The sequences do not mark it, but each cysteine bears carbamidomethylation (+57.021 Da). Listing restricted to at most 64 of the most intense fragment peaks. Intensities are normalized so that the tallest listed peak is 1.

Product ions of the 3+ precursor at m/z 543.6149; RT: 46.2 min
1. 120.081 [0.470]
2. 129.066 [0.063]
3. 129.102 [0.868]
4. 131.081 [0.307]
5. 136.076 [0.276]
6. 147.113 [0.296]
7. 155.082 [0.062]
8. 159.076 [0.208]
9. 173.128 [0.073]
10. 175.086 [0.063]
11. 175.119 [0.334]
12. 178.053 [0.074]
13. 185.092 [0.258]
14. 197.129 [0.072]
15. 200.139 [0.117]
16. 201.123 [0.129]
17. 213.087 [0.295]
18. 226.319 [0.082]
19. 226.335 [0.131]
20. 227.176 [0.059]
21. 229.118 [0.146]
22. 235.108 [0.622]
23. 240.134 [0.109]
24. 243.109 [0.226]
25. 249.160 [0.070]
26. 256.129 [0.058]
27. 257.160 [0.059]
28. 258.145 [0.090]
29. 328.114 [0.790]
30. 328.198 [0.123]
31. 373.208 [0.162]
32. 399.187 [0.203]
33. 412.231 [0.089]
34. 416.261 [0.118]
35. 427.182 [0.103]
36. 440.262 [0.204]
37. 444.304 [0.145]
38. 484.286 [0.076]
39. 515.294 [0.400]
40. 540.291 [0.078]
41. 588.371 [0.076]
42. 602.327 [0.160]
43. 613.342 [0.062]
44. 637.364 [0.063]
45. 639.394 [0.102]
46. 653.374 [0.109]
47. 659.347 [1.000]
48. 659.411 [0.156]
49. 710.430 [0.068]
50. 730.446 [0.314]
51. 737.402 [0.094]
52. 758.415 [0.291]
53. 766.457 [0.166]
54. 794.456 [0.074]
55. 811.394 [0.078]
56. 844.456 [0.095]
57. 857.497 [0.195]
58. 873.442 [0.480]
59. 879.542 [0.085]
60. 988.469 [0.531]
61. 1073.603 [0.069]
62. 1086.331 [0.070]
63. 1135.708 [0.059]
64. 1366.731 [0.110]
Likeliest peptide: DFDDEKILIQHQK
Estimated confidence: 0.99
PTMs: none
Elemental formula: C72H113N19O24
Precursor mass error: +1.4 ppm
Intensity explained: 24%
Bonds covered: 7 of 12
Protein's organism: Rattus norvegicus
Measured neutral mass: 1627.823 Da
Residues whose order the peaks leave open: D1-F2, D3-K6, H11-Q12
Annotation:
m/z 120.081: imm. F
m/z 129.102: y1-H2O
m/z 147.113: y1
m/z 235.108: a2
m/z 257.160: y2-H2O
m/z 258.145: y2-NH3
m/z 412.231: y3
m/z 540.291: y4
m/z 653.374: y5
m/z 766.457: y6
m/z 879.542: y7
m/z 1366.731: y11

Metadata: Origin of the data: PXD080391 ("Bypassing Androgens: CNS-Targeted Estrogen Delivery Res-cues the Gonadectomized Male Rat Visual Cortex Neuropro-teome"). Sample source (organism): Rattus norvegicus. Experimental condition: strain: Brown Norway; material: visual cortex. Digestion enzyme: trypsin. Mass spectrometer used: Orbitrap Exploris 480.